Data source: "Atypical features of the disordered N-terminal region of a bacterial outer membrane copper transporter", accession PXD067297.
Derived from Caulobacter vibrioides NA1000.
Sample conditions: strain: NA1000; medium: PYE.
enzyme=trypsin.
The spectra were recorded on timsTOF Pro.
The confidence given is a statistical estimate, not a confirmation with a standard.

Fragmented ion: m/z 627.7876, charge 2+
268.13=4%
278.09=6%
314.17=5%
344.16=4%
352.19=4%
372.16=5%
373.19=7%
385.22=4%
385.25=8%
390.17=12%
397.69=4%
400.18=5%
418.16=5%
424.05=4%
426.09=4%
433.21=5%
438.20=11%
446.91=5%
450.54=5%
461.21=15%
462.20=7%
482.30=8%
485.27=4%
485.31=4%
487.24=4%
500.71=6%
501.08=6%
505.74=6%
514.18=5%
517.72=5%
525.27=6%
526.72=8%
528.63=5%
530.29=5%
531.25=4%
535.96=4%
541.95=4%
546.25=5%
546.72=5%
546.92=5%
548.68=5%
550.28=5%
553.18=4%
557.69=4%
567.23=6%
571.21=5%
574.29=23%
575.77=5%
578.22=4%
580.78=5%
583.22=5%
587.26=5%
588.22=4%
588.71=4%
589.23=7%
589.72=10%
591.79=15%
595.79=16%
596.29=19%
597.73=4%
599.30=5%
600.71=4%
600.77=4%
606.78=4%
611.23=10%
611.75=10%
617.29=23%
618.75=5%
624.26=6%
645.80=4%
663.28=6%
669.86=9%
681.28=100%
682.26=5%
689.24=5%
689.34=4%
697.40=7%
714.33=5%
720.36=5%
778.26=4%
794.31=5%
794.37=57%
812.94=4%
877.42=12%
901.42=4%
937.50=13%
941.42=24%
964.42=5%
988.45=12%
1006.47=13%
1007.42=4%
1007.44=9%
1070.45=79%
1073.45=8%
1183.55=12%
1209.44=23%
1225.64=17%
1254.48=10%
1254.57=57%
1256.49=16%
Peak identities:
| m/z | ion |
|---|---|
| 438.20 | y4+ |
| 567.23 | y5+ |
| 624.26 | y6+ |
| 681.28 | y7+ |
| 794.37 | y8+ |
| 397.69 | y8++ |
| 941.42 | y9+ |
| 1070.45 | y10+ |
| 1183.55 | y11+ |
| 314.17 | b3+ |
| 461.21 | b4+ |
| 574.29 | b5+ |
| 964.42 | b9+ |
| 617.29 | y7-CH4SO+ |
| 663.28 | y7-H2O+ |
| 462.20 | y9-H2O++ |
| 526.72 | y10-H2O++ |
| 433.21 | a4+ |
| 595.79 | prec-CH4SO++ |
| 1254.57 | prec+ |
| 372.16 | int(IEM(ox)-H2O) |
| 390.17 | int(IEM(ox)) |
| 596.29 | prec-CH4SO++ isotope |
Candidate: AIEM(ox)LGGEM(ox)GSK
Confidence in the match: firm
Next best: nothing close
Modifications: oxidation on M4 and oxidation on M9
Molecular formula: C50H87N13O20S2
Matched intensity: 51%
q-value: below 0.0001
Source protein: Fumarate hydratase class II (fumC, Q9A6I5)
Location: 114-125
Precursor neutral mass: 1253.561 Da
Order not shown by the fragments: G10-K12